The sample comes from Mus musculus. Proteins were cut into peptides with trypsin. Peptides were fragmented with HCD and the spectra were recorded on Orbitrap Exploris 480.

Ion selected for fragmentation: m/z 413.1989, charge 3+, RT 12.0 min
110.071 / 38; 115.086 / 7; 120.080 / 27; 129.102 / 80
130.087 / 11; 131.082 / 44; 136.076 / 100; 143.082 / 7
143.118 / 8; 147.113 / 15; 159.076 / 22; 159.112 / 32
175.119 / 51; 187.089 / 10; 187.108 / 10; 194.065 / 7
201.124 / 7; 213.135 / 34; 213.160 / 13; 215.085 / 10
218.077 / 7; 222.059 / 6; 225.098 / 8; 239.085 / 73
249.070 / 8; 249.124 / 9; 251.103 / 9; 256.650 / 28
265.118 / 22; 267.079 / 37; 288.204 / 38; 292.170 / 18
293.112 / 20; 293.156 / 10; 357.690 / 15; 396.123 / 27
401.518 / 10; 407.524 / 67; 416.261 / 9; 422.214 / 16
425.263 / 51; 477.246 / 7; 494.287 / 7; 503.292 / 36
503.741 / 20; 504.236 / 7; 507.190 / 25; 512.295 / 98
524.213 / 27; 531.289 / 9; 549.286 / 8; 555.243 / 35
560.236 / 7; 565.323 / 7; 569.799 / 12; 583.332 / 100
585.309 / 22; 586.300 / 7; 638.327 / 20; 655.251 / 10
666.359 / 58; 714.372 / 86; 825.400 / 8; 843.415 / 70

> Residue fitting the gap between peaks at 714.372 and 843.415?
That is a gap of 129.043, so it matches glutamate (E) (residue mass 129.043).

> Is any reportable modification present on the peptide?
Negative.

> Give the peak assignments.
136.08 Y immonium | 583.33 y5 | 512.30 y4 | 714.37 y6 | 239.09 internal-CY-CO | 843.42 y7 | 407.52 parent-NH3^3+ | 425.26 y3 | 175.12 y1 | 131.08 internal-AS-CO | 288.20 y2 | 110.07 H immonium | 267.08 internal-CY | 555.24 y9^2+ | 213.14 y3^2+ | 256.65 y4^2+ | 396.12 internal-CYE | 524.21 b4 | 507.19 b4-NH3 | 159.08 internal-AS | 265.12 internal-YE-CO | 503.74 y8^2+ | 293.11 internal-YE | 292.17 y5^2+ | 422.21 y7^2+ | 357.69 y6^2+ | 215.09 b2-NH3 | 825.40 y7-H2O | 225.10 internal-SH | 494.29 y4-H2O | 565.32 y5-H2O

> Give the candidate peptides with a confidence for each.
KCYEMASHLR
Certainty: almost certain, 99%

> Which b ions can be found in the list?
b4.

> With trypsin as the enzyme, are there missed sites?
1, after K1.

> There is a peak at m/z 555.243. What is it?
Peak m/z 555.243 -> y9^2+: the last 9 residues (CYEMASHLR), charge 2+.

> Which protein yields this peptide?
Profilin-1 (Pfn1, P62962), residues 127 to 136.